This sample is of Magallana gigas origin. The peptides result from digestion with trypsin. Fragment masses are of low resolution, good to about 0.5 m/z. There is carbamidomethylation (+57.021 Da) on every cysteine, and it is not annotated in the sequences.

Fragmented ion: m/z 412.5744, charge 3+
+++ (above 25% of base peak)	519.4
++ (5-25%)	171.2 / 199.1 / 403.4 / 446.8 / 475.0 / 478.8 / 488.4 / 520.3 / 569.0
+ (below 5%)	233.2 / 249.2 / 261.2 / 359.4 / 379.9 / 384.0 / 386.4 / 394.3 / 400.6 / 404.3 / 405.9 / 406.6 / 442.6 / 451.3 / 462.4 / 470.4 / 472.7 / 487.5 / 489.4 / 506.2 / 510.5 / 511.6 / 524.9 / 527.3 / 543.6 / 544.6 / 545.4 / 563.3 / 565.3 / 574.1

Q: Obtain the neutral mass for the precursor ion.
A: Multiplying (m/z − 1.00728) by 3 gives a neutral mass of 1234.701 Da.

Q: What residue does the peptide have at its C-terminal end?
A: K (lysine).

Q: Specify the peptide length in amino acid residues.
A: Number of residues: 11.

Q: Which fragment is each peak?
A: 470.4: y4, 462.4: y8 2+, 519.4: y9 2+ +N, 569.0: y10 2+ +V, 199.1: b2 +VV

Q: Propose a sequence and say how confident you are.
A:
1. VVNVQILEGHK (confidence 99%)

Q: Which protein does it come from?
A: SWI/SNF-related matrix-associated actin-dependent regulator of chromatin subfamily A member 5 (CGI_10021531, K1S1X3), residues 117 to 127 (other genes whose proteins hold it: 1).

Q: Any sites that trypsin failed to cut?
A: Zero.

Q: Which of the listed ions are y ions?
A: y4, y8, y9 and y10.

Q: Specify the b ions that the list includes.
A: b2.